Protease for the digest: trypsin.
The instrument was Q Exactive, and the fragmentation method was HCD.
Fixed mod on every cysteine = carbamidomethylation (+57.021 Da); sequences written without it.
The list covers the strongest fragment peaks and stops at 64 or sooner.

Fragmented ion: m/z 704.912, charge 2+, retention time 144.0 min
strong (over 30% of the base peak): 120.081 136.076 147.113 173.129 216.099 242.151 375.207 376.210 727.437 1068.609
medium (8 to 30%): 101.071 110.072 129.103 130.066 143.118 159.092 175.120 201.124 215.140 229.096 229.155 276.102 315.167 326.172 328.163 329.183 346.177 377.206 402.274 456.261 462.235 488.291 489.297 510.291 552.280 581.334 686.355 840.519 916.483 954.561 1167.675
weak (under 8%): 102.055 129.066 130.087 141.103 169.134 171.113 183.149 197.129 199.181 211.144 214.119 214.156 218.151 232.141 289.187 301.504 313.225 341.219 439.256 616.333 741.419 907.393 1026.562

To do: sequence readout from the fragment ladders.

At charge 2+, a precursor m/z of 704.912 gives a neutral mass of 1407.809 Da.

The y series goes from the C-terminus, and its starting value is water plus a proton (19.018):
y1 147.113: +128.095 = K
y2 218.151: +71.038 = A
y3 289.187: +71.036 = A
y4 402.274: +113.087 = L/I
y 727.437: +325.163 = a gap that this step does not resolve
y 840.519: +113.082 = L/I
y 954.561: +114.042 = N
y 1068.609: +114.048 = N
y 1167.675: +99.066 = V
Difference between MH+ and the last y ion: 241.14 = possibly L/I + Q

b ladder (N-terminus first), start = proton (1.007):
b 129.066: +128.059 = possibly Q, or A + G
b 242.151: +113.085 = L/I
b 341.219: +99.068 = V

So far the sequence reads {128.059}LVNNL{325.163}LAAK, with masses in place of the unread parts. Mass does not tell L from I, so L stands for either.

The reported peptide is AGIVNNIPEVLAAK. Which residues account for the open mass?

128.059: AG, 128.059 by calculation
325.163: PEV, 325.164 by calculation
The peptide's calculated mass is 1407.809 Da.

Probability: 0.99
Peak labels: y7 727.437 | b3 242.151 | y10 1068.609 | y1 147.113 | y8 840.519 | y1-H2O 129.103 | y2-NH3 201.124 | y9 954.561 | a2 101.071 | y11 1167.675 | b6-NH3 552.280 | internal PEV 326.172 | y4 402.274 | internal PEVLAA 581.334 | internal PEVLA 510.291 | internal VNN 328.163 | a3 214.156 | y3 289.187 | b4 341.219 | y1-NH3 130.087 | b2 129.066 | a4 313.225 | internal IPEV 439.256 | Imm-E 102.055 | y2 218.151